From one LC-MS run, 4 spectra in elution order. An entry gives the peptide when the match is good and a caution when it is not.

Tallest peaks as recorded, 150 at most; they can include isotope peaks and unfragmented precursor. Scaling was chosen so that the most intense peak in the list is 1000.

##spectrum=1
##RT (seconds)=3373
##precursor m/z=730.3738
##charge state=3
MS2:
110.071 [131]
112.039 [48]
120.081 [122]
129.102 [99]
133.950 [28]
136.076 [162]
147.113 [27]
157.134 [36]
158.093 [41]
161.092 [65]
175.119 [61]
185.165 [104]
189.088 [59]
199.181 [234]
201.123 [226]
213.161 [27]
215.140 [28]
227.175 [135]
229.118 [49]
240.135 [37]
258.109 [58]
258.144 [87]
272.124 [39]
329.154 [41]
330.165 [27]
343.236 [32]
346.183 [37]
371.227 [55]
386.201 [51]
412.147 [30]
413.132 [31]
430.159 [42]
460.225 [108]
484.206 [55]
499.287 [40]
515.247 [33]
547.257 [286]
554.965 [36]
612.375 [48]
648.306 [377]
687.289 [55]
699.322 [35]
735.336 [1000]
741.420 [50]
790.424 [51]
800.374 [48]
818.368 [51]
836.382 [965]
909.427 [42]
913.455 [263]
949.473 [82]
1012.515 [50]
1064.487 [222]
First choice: ILSGLQEGDVLDITSTSNNGR, very strong, 99%
Monoisotopic mass: 2188.0972 Da
Bond coverage: 15 of 20
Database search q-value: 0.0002
Protein match: RND family efflux transporter MFP subunit (TPE_0413, S6A7Y8)
Precursor neutral mass: 2188.100 Da
Matched peaks: y1-NH3 at 158.093, internal-TS-CO at 161.092, y1 at 175.119, internal-VL-CO at 185.165, internal-TS at 189.088, a2 at 199.181, internal-LS at 201.123, internal-VL at 213.161, internal-IT at 215.140, b2 at 227.175, internal-LD at 229.118, internal-LSG-H2O at 240.135, internal-QE at 258.109, internal-LSG at 258.144, internal-GDV at 272.124, y3-NH3 at 329.154, internal-DIT at 330.165, a4 at 343.236, y3 at 346.183, b4 at 371.227, internal-SGLQ at 386.201, internal-QEGD at 430.159, y4 at 460.225, y5 at 547.257, b6 at 612.375, y6 at 648.306, y7 at 735.336, b7 at 741.420, y8-H2O at 818.368, y8 at 836.382, b9 at 913.455, y9 at 949.473, b10 at 1012.515, y10 at 1064.487

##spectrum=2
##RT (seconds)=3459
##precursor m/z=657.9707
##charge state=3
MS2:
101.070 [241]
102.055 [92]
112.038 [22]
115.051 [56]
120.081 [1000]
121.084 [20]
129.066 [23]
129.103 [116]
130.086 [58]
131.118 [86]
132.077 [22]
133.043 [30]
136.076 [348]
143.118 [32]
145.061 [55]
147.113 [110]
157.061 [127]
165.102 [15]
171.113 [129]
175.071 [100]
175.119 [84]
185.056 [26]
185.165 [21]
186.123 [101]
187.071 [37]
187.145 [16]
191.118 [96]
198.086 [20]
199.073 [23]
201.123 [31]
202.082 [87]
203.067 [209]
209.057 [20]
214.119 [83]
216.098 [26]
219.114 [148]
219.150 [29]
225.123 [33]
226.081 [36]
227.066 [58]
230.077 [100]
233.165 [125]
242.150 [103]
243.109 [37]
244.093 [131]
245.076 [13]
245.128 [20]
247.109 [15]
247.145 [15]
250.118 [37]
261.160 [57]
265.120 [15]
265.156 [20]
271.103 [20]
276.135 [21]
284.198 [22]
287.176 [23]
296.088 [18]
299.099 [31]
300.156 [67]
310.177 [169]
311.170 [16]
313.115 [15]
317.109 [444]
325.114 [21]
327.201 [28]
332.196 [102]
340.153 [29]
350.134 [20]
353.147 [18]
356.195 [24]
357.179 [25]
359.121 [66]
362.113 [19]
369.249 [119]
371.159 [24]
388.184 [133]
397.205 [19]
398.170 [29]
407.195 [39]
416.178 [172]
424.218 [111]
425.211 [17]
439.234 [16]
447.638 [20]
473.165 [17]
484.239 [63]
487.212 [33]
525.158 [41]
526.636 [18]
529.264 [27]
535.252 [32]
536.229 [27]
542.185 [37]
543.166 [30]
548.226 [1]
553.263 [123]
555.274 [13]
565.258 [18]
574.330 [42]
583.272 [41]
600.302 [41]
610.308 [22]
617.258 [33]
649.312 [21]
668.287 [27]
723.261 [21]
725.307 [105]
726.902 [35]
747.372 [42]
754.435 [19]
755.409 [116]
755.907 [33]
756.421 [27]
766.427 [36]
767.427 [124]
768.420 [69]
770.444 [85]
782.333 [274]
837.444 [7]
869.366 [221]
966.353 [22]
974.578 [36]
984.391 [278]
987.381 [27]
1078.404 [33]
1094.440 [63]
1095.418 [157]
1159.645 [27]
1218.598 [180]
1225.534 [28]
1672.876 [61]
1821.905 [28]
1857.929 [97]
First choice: SDNVIAFLQDSGGDENYK, very strong, 99%
Monoisotopic mass: 1970.8858 Da
Bond coverage: 15 of 17
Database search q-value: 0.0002
Protein match: Peptidase S9 prolyl oligopeptidase active sitedomain-containing protein (TPE_2272, S6A4T1)
Precursor neutral mass: 1970.890 Da
Matched peaks: immonium Q at 101.070, immonium E at 102.055, internal-GG at 115.051, immonium F at 120.081, immonium F isotope at 121.084, y1-H2O at 129.103, y1-NH3 at 130.086, immonium Y at 136.076, internal-SG at 145.061, y1 at 147.113, a2 at 175.071, b2-H2O at 185.056, internal-NV-CO at 186.123, internal-AF-CO at 191.118, internal-SGG at 202.082, b2 at 203.067, internal-NV at 214.119, internal-QD-CO at 216.098, internal-AF at 219.114, internal-DE-H2O at 227.066, internal-DN at 230.077, internal-FL-CO at 233.165, internal-LQ at 242.150, internal-QD at 244.093, internal-DE at 245.076, internal-FL at 261.160, internal-VIA at 284.198, b3-H2O at 299.099, y2 at 310.177, b3 at 317.109, internal-NVI at 327.201, internal-IAF at 332.196, internal-LQD at 357.179, internal-DEN at 359.121, a4 at 388.184, b4-H2O at 398.170, y3-NH3 at 407.195, b4 at 416.178, y3 at 424.218, b5 at 529.264, y4-H2O at 535.252, y4-NH3 at 536.229, y4 at 553.263, b6-NH3 at 583.272, b6 at 600.302, y5 at 668.287, y6 at 725.307, b7 at 747.372, y7 at 782.333, y8 at 869.366, y9 at 984.391, y10-H2O at 1094.440, y10-NH3 at 1095.418, y11 at 1225.534

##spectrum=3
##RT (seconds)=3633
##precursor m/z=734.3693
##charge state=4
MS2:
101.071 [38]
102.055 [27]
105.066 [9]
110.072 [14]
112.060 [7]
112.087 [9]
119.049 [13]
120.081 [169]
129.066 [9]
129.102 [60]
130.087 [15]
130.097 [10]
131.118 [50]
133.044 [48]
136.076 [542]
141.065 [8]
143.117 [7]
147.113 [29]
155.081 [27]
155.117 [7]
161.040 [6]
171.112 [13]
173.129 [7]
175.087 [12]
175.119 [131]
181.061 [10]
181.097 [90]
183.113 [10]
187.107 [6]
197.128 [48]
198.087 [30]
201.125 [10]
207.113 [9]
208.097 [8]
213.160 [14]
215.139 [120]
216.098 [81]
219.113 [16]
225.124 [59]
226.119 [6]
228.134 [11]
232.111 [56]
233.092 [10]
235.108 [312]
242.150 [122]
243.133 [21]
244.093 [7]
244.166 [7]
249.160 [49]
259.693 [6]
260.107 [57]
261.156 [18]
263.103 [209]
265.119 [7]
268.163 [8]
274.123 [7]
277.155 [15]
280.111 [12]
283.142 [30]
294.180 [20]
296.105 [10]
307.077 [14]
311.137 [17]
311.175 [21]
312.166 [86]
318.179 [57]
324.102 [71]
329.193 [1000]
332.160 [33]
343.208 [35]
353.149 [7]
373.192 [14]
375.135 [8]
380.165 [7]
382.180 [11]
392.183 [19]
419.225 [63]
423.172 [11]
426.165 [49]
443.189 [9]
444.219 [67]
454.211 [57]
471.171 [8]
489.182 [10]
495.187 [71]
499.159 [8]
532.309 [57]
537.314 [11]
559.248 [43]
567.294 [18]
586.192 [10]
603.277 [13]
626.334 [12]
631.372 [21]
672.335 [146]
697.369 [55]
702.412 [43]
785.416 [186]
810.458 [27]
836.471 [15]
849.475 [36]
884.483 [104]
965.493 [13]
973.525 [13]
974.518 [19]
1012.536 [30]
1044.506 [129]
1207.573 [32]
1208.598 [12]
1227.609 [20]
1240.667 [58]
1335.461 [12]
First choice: YIDVPMQLGM[Oxidation]VTSNEPGLYIAGSHGIR, weak, 50%; alternatively YIDVPM[Oxidation]QLGMVTSNEPGLYIAGSHGIR, very weak, 35%
Protein match: Peptidase, M24 (TPE_1651, S6A0D7)
Precursor neutral mass: 2933.448 Da
Matched peaks (best match): immonium Q at 101.071, immonium E at 102.055, immonium H at 110.072, immonium R-NH3 at 112.087, immonium Y at 136.076, y1 at 175.119, a2 at 249.160, b2 at 277.155, b3 at 392.183, y6 at 626.334, y7 at 697.369, y8 at 810.458, y9 at 973.525, y12 at 1240.667
Likely interfering peptide: DFYC[Carbamidomethyl]VILDDPGR (2+), giving b2 at 263.103, y3 at 329.193, b3 at 426.165, y4 at 444.219, y5 at 559.248, b4 at 586.192, y6 at 672.335, y7 at 785.416, y8 at 884.483, y10 at 1207.573

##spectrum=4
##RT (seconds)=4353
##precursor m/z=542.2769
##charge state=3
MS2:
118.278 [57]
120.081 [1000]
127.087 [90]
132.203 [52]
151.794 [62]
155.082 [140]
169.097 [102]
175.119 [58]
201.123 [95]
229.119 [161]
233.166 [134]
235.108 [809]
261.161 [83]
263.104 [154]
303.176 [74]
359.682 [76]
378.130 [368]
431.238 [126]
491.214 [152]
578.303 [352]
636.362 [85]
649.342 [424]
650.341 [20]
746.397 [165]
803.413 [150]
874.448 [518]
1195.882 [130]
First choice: DFDIFIAGPAFQAGR, very strong, 99%
Monoisotopic mass: 1623.8045 Da
Bond coverage: 11 of 14
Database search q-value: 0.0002
Protein match: Betaine reductase complex component B subunitgamma (TPE_0062, S5ZRD6)
Precursor neutral mass: 1623.809 Da
Matched peaks: immonium F at 120.081, internal-GP-CO at 127.087, internal-GP at 155.082, internal-PA at 169.097, y1 at 175.119, internal-DI-CO at 201.123, internal-DI at 229.119, internal-IF-CO at 233.166, a2 at 235.108, internal-IF at 261.161, b2 at 263.104, y3 at 303.176, b3 at 378.130, y4 at 431.238, b4 at 491.214, y5 at 578.303, y6 at 649.342, y6 isotope at 650.341, y7 at 746.397, y8 at 803.413, y9 at 874.448

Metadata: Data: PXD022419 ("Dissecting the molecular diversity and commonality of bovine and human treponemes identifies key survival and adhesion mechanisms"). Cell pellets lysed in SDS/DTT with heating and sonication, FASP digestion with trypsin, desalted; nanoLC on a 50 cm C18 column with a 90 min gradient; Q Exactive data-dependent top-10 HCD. Conditions of this sample: organism: Treponema pedis; material: cell pellet. Proteolysis: trypsin. The mass spectrometer used for acquisition was Q Exactive.